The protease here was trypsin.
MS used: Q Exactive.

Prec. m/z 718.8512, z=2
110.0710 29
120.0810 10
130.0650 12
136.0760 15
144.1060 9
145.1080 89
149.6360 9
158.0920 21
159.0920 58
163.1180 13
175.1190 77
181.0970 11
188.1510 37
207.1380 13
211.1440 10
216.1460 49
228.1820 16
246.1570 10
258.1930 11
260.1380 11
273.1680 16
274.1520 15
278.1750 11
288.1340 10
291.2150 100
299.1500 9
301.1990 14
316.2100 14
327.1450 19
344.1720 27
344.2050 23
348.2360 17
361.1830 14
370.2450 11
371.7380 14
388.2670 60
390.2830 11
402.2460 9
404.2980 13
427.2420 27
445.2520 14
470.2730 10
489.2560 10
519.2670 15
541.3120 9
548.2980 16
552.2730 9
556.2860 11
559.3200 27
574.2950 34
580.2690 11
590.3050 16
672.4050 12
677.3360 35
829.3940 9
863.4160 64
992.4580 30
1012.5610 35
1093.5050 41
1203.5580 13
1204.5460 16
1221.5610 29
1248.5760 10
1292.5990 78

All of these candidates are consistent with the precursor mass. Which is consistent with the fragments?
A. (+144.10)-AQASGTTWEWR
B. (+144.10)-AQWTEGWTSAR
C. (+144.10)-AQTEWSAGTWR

C
Series b and y, matched ions: 5 for A, 7 for B and 12 for C.

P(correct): 99%
Assignments:
tag ion 145.1080
y1-NH3 158.0920
imm W 159.0920
y1 175.1190
a1 188.1510
b1 216.1460
internal-TW-CO 260.1380
internal-TW 288.1340
a2 316.2100
y2-NH3 344.1720
b2 344.2050
b3-H2O 427.2420
b3 445.2520
y4 519.2670
b4-H2O 556.2860
b4 574.2950
y5 590.3050
y6 677.3360
b6-H2O 829.3940
y7 863.4160
y8 992.4580
y9 1093.5050
y10-H2O 1203.5580
y10-NH3 1204.5460
y10 1221.5610